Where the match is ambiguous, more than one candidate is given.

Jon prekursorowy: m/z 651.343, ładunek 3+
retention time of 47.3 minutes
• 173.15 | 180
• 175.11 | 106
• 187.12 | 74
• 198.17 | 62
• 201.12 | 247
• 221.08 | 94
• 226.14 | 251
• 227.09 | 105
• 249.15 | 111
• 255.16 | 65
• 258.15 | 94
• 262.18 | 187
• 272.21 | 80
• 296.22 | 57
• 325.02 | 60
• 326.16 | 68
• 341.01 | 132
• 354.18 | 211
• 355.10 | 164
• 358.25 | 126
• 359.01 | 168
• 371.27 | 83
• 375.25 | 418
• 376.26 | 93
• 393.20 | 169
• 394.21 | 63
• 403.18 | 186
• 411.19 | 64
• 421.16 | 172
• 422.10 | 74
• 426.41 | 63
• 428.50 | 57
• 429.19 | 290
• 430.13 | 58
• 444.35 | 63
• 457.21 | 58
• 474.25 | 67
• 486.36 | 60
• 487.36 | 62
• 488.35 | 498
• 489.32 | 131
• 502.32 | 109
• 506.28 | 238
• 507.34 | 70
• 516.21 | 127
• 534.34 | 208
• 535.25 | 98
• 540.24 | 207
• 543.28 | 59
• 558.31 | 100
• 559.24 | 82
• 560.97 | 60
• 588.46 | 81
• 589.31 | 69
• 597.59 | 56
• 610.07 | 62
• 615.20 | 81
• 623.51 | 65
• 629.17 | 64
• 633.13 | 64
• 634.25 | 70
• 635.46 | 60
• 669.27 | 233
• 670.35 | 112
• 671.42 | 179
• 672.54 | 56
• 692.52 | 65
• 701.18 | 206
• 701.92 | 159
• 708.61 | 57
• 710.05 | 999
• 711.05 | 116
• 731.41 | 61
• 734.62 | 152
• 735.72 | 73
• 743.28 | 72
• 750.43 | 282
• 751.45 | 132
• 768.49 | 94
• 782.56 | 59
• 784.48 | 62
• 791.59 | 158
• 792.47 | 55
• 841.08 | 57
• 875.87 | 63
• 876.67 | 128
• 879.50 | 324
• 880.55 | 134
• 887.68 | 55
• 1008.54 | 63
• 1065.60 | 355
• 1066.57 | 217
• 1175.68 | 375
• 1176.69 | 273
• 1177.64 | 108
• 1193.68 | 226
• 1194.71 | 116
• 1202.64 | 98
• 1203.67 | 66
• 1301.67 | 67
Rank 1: ISLGYPQQGEEVYILSR
Reliability: 0.99
Modifications: none | Calculated mass: 1951.0051 Da | Matched intensity: 47% | Bonds covered: 13 of 16 | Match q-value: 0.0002 | Neutral mass: 1951.007 Da
Identified fragments:
- 173.15: a2
- 175.11: y1
- 201.12: b2
- 262.18: y2
- 296.22: b3-18
- 358.25: y3-17
- 371.27: b4
- 375.25: y3
- 376.26: y3 M+1
- 444.35: b8^2
- 488.35: y4
- 489.32: y4 M+1
- 506.28: a5
- 516.21: b5-18
- 534.34: b5
- 535.25: b5 M+1
- 588.46: y10-18^2
- 710.05: y12^2
- 731.41: a7
- 750.43: y6
- 751.45: y6 M+1
- 791.59: y13^2
- 876.67: y15^2
- 879.50: y7
- 880.55: y7 M+1
- 1008.54: y8
- 1065.60: y9
- 1066.57: y9 M+1
- 1193.68: y10
- 1194.71: y10 M+1
- 1202.64: b11
- 1203.67: b11 M+1
- 1301.67: b12

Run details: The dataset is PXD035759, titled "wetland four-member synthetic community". Sample details: organism: Ruminiclostridium cellulolyticum + Desulfovibrio vulgaris + Methanospirillum hungatei + Methanosaeta concilii; strain: H10 + Hildenborough + JF-1 + GP6; material: cells (quad-culture cell pellet); medium: modified VM medium with 10 g/L cellulose. Proteolytic enzyme: trypsin. The spectra come from LTQ Orbitrap Elite, and fragmentation was by HCD. Fragments were measured at unit resolution, so match them within 0.5 m/z.